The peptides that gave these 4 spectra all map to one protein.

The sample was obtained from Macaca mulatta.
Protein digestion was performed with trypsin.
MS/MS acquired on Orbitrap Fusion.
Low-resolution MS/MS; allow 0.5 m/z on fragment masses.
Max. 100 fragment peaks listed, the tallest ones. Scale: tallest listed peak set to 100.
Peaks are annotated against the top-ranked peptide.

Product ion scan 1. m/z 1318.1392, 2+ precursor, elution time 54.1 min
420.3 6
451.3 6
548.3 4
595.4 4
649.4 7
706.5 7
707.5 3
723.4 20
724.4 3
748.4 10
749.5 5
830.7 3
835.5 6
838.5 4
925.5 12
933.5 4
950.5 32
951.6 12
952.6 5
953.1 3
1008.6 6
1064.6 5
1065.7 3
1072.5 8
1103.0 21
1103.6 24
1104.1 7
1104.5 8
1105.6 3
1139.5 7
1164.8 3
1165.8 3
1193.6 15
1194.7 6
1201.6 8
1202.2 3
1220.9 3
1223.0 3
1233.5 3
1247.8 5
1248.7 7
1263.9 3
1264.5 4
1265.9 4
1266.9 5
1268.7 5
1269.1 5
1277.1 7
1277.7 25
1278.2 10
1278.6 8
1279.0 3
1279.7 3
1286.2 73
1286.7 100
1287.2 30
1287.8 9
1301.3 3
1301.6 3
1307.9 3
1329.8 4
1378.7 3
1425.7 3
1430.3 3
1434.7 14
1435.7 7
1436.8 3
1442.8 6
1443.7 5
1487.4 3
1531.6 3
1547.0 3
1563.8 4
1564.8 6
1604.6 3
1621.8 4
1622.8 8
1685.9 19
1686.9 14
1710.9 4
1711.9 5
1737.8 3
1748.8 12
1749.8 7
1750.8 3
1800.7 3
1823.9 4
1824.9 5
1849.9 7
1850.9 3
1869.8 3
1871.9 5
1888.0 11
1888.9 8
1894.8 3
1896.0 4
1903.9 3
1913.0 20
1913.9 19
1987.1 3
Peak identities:
950.5 b6
723.4 y4
1913.0 b14
1913.9 b14 isotope
1685.9 y12
1193.6 b8
1434.7 b10
1686.9 y12 isotope
925.5 y6
951.6 b6 isotope
1888.0 y14
748.4 b4
1201.6 y8
1888.9 y14 isotope
1072.5 y7
1435.7 b10 isotope
706.5 y4-NH3
649.4 b3
835.5 b5
1442.8 y10
1194.7 b8 isotope
451.3 y1
420.3 b1
1443.7 y10 isotope
749.5 b4 isotope
1064.6 b7
595.4 y3
838.5 y5
1710.9 b12
1563.8 b11
933.5 b6-NH3
548.3 b2
1987.1 y15
724.4 y4 isotope
707.5 y4-NH3 isotope
1869.8 y14-H2O
1065.7 b7 isotope
1894.8 b14-H2O
1425.7 y10-NH3
ID: (+304.21)-DQTVSDNELQEM(+15.99)SDQGSK(+304.21) - 0.99

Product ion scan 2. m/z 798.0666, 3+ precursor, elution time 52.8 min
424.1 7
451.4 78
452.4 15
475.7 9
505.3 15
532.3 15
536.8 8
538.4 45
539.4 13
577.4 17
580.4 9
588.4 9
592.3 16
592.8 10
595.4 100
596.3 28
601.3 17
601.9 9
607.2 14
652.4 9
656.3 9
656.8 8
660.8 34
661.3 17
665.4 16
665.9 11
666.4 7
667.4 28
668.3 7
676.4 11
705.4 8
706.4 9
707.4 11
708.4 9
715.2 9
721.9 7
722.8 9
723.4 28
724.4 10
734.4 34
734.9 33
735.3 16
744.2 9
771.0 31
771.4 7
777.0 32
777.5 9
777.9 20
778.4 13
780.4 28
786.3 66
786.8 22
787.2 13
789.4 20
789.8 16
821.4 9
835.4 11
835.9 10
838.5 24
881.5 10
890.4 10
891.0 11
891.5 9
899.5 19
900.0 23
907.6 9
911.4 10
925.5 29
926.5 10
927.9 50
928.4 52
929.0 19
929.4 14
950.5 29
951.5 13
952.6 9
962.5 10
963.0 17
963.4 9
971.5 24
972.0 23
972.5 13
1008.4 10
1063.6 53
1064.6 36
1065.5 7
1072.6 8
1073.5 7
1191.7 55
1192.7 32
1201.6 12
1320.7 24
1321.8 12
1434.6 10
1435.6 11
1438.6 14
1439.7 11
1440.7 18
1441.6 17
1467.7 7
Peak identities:
595.4 y3
451.4 y1
786.3 y11++
1191.7 b8
1063.6 b7
928.4 b14++
538.4 y2
1064.6 b7 isotope
660.8 b9++
734.4 b10++
1192.7 b8 isotope
950.5 b6
925.5 y6
723.4 y4
1320.7 b9
838.5 y5
971.5 b15++
899.5 b13++
601.3 y8++
577.4 y3-H2O
592.3 b3 or y8-H2O++
665.4 y9++
505.3 b2
452.4 y1 isotope
951.5 b6 isotope
539.4 y2 isotope
1321.8 b9 isotope
1201.6 y8
835.4 b12++
707.4 b4
926.5 y6 isotope
724.4 y4 isotope
821.4 b5
706.4 y4-NH3
1072.6 y7
1467.7 b10
721.9 y10++
ID: (+304.21)-TVSDNELQEM(+15.99)SDQGSK(+304.21) - 0.99

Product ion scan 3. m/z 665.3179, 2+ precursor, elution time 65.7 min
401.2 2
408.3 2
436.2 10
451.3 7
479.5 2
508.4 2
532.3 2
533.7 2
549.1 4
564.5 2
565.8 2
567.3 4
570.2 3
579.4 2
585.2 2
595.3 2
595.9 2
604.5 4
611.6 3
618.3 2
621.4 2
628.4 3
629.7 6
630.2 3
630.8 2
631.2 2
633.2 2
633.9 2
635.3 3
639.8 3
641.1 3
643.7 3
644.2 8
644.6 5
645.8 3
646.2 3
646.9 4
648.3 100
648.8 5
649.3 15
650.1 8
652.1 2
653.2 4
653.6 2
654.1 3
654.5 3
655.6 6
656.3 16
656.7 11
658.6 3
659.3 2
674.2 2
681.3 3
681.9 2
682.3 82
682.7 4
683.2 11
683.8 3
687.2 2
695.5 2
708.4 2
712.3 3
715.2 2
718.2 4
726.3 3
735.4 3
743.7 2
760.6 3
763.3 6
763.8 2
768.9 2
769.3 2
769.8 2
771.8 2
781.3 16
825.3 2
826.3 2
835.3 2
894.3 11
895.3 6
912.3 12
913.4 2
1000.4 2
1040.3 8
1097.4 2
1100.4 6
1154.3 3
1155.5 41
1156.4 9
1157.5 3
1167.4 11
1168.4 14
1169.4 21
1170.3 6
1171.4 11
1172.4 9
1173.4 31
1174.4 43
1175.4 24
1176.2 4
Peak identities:
648.3 y5
682.3 b3
1155.5 b7
781.3 b4
656.3 prec-H2O++
912.3 b5
894.3 y7
436.2 b1
1156.4 b7 isotope
895.3 y7 isotope
567.3 b2
630.2 y5-H2O
913.4 b5 isotope
408.3 a1
ID: (+304.21)-MMDVMQDR - 0.99

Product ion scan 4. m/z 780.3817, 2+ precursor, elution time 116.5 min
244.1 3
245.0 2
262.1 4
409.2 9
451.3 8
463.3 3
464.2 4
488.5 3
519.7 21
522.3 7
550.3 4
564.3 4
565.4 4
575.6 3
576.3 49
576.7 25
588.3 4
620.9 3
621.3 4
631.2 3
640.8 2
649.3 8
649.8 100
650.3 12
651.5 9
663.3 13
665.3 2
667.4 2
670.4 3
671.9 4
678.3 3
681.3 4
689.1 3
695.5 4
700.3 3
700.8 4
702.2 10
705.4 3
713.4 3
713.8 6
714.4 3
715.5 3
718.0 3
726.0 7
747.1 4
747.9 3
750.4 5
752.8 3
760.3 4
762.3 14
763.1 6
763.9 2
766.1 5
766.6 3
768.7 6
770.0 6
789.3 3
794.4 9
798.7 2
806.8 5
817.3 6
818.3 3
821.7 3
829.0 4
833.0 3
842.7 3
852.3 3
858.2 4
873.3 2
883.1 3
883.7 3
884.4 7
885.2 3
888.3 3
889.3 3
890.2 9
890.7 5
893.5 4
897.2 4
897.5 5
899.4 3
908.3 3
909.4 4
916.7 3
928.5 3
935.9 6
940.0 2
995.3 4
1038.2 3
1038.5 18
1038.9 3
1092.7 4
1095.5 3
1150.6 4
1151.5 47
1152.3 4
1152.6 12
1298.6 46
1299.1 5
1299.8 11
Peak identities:
1151.5 b8
1298.6 b9
1038.5 b7
663.3 b4
409.2 y3
794.4 b5
262.1 y2
550.3 b3
909.4 b6
463.3 b2
244.1 y2-H2O
ID: (+304.21)-ASSIMDELFQD - 0.99

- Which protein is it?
  Clusterin (CLU, A0A5F7ZJ02).

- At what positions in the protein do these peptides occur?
  DQTVSDNELQEMSDQGSK (63-80), TVSDNELQEMSDQGSK (65-80), MMDVMQDR (212-219), ASSIMDELFQD (223-233).

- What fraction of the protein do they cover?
  Coverage by residue: 37 of 489 (8%).